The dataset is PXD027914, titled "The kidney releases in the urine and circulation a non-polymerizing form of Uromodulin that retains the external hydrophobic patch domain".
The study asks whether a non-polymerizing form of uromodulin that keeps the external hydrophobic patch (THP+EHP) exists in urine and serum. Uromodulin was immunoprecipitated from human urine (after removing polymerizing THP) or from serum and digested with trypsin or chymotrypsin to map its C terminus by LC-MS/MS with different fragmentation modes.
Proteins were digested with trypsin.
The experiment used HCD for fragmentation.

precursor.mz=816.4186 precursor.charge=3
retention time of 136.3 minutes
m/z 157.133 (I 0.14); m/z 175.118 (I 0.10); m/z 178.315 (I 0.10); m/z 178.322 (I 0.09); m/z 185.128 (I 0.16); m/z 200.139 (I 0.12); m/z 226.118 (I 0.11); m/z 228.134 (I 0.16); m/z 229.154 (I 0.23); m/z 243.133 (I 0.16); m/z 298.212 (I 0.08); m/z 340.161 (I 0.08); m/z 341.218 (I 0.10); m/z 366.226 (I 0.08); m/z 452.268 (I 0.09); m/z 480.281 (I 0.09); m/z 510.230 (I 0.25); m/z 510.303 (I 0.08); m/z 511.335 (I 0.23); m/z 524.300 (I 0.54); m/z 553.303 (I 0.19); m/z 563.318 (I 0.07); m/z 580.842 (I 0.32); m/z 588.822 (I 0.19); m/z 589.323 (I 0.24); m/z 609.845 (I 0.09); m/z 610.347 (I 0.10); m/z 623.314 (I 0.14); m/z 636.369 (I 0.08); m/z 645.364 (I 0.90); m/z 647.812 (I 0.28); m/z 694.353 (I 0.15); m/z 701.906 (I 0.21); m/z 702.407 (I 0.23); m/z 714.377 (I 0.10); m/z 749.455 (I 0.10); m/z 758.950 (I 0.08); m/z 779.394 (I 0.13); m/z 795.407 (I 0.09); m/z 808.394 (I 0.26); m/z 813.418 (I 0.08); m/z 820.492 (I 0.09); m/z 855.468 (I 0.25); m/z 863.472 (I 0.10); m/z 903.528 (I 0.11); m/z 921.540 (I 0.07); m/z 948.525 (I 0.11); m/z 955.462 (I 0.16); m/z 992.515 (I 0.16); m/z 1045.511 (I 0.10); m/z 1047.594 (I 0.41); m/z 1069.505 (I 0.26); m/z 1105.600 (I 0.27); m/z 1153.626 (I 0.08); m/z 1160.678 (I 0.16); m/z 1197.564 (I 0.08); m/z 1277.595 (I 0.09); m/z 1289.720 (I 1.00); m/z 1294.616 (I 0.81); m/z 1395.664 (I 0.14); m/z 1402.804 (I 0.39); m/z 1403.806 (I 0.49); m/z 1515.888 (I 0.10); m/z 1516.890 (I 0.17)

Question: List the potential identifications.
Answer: QVLPPTLATMTPQNFNAIGYDR
Confidence in the match: 99%
Close rivals: none

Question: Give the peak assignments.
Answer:
1294.616 → y11
647.812 → y11^2+
1069.505 → y9
808.394 → y7
510.230 → y4
955.462 → y8
228.134 → b2
694.353 → y6
623.314 → y5
1395.664 → y12
200.139 → a2
903.528 → b9-H2O
341.218 → b3
1045.511 → y19-NH3^2+
175.118 → y1
749.455 → b7
480.281 → internal-PPTLA
1277.595 → y11-NH3
820.492 → b8
340.161 → internal-PQN
1153.626 → b11
1197.564 → y10
636.369 → b6
921.540 → b9